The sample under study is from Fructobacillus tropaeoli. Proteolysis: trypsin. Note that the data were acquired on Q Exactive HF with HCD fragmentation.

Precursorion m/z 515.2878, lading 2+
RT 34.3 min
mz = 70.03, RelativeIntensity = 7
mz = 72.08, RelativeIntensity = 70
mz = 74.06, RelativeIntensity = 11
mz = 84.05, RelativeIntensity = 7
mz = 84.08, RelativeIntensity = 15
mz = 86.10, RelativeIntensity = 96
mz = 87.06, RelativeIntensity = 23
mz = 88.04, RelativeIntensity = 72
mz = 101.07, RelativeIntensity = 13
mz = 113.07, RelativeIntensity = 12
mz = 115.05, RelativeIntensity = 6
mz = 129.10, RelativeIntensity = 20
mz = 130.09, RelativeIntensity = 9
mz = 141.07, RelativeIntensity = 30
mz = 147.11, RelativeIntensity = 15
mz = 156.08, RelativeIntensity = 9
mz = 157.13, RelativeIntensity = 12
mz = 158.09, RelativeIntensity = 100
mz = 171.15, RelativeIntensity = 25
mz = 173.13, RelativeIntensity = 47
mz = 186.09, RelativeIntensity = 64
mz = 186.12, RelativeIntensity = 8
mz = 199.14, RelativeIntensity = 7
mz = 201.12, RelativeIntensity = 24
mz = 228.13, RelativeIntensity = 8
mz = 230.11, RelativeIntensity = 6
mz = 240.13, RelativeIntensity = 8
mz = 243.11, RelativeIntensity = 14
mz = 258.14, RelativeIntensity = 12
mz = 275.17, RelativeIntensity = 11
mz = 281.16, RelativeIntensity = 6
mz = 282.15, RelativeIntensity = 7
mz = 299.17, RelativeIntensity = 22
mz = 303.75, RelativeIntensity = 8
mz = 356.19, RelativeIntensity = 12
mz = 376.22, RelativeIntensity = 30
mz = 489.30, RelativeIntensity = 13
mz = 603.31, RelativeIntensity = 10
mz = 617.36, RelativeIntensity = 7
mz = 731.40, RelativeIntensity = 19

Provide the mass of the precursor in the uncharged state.
That works out to 1028.561 Da: (m/z − 1.00728) × 2.

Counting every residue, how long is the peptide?
9 amino acid residues.

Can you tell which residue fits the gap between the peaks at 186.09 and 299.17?
The match is leucine or isoleucine (L/I): gap 113.08, residue mass 113.08.

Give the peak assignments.
m/z 147.11: y1
m/z 275.17: y2
m/z 376.22: y3
m/z 489.30: y4
m/z 617.36: y5
m/z 731.40: y6
m/z 186.09: b2
m/z 299.17: b3
m/z 129.10: y1-H2O
m/z 130.09: y1-NH3
m/z 258.14: y2-NH3
m/z 281.16: b3-H2O
m/z 282.15: b3-NH3
m/z 87.06: a1
m/z 158.09: a2
m/z 228.13: internal LN
m/z 230.11: internal TQ
m/z 243.11: internal NQ
m/z 356.19: internal LNQ
m/z 74.06: T immonium
m/z 84.05: Q-NH3 immonium
m/z 84.08: K-NH3 immonium
m/z 86.10: L/I immonium
m/z 101.07: Q immonium

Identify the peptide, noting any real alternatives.
- NALNQLTQK - 99%

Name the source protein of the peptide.
DUF1542 domain-containing protein (FTRO_0010680, A0A3F3GW66), residues 574 to 582.

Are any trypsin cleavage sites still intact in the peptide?
The peptide contains none.

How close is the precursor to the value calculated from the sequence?
theoretical_mz=515.2880; error=-0.4 ppm.

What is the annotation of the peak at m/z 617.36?
That's y5 at m/z 617.36, in other words the last 5 residues (QLTQK), charge 1+.